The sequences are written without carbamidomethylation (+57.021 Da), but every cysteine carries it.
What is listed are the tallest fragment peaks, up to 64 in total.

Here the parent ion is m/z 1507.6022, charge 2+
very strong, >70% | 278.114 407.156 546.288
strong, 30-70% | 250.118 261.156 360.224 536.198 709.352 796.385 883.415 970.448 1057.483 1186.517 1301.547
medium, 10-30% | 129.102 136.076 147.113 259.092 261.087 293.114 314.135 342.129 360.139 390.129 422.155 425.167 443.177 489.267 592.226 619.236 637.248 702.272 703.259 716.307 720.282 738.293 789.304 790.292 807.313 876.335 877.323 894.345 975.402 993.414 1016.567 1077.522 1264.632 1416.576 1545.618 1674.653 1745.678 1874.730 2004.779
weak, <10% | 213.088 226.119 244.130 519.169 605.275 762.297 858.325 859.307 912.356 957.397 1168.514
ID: NYEETTSSVEEAEEDDESSSSYGEVNK (high)
Chemical formula: C121H180N30O60
Theoretical neutral mass: 3013.1956 Da
Backbone bonds with an ion: 22 of 26
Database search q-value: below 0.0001
Neutral mass: 3013.190 Da
Order not fixed by the main ion series: N1-Y2, V9-E10, E11-A12
Peak annotations: 129.102 is y1-H2O | 136.076 is immonium Y | 147.113 is y1 | 244.130 is y2-NH3 | 250.118 is a2 | 259.092 is int. EE | 261.087 is b2-NH3 | 261.156 is y2 | 278.114 is b2 | 293.114 is int. YE | 342.129 is int. EET-H2O | 360.139 is int. EET | 360.224 is y3 | 390.129 is b3-NH3 | 407.156 is b3 | 422.155 is int. YEE | 425.167 is int. SSSY | 489.267 is y4 | 519.169 is b4-NH3 | 536.198 is b4 | 546.288 is y5 | 619.236 is b5-H2O | 637.248 is b5 | 709.352 is y6 | 720.282 is b6-H2O | 738.293 is b6 | 796.385 is y7 | 807.313 is b7-H2O | 883.415 is y8 | 894.345 is b8-H2O | 912.356 is b8 | 970.448 is y9 | 993.414 is b9-H2O | 1057.483 is y10 | 1168.514 is y11-H2O | 1186.517 is y11 | 1301.547 is y12 | 1416.576 is y13 | 1545.618 is y14 | 1674.653 is y15 | 1874.730 is y17

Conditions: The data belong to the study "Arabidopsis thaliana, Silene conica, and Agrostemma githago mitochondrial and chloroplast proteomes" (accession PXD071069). The sample: organism: Arabidopsis thaliana; strain: Col-0; material: purified chloroplasts from rosette leaves; time: about 9 weeks after sowing; medium: potting mix, short day (10 h light); extract: PreOmics iST lysis, S-trap tryptic digest. Peptides were generated by digestion with trypsin. Peptides were fragmented with HCD and the spectra were recorded on Q Exactive HF.